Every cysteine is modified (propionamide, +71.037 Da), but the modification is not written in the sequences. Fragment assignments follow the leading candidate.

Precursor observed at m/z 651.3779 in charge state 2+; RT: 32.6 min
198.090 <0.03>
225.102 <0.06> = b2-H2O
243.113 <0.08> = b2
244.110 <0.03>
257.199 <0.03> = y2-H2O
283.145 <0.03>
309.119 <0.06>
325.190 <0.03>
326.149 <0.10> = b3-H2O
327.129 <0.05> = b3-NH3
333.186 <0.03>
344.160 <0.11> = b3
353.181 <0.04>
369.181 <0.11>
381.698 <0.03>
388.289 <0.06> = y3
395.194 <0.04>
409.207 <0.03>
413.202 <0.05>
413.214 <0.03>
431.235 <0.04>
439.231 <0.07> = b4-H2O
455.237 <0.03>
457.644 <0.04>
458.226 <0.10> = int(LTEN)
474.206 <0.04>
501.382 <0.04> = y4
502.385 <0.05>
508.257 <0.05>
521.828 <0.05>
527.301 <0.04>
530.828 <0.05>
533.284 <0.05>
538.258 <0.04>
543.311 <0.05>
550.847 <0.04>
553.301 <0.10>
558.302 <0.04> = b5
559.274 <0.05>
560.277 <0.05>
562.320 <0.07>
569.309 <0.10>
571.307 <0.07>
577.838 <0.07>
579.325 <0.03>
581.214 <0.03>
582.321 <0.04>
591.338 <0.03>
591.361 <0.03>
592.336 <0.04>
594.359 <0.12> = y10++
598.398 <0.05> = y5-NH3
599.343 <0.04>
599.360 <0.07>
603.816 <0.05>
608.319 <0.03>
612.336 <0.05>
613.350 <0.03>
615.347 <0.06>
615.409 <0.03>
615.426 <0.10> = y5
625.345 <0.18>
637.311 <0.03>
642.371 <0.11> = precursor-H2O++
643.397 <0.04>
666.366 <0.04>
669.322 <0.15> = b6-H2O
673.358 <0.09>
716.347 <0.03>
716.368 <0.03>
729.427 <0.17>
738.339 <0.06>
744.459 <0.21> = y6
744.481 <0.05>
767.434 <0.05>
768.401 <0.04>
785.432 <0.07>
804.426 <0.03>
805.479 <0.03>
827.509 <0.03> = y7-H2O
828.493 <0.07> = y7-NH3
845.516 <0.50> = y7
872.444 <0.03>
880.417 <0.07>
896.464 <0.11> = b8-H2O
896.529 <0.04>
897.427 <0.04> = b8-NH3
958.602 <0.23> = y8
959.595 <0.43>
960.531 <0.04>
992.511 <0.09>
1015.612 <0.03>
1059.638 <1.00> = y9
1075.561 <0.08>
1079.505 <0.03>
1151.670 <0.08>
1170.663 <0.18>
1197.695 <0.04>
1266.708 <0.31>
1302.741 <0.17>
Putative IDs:
1. NQTLTENLLKK - 0.99
Modifications: none
Monoisotopic mass: 1300.7351 Da
Mass error: +4.7 ppm
Explained intensity: 42%
Cleavages seen: 8 of 10
Observed mass: 1300.741 Da

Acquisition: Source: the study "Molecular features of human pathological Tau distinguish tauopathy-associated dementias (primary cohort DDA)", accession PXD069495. The sample was sourced from Homo sapiens. Conditions of this sample: material: cerebral cortex; clinical group: Alzheimer disease; extract: sarkosyl-insoluble fraction. Proteins were digested with trypsin. Acquisition instrument: timsTOF Pro.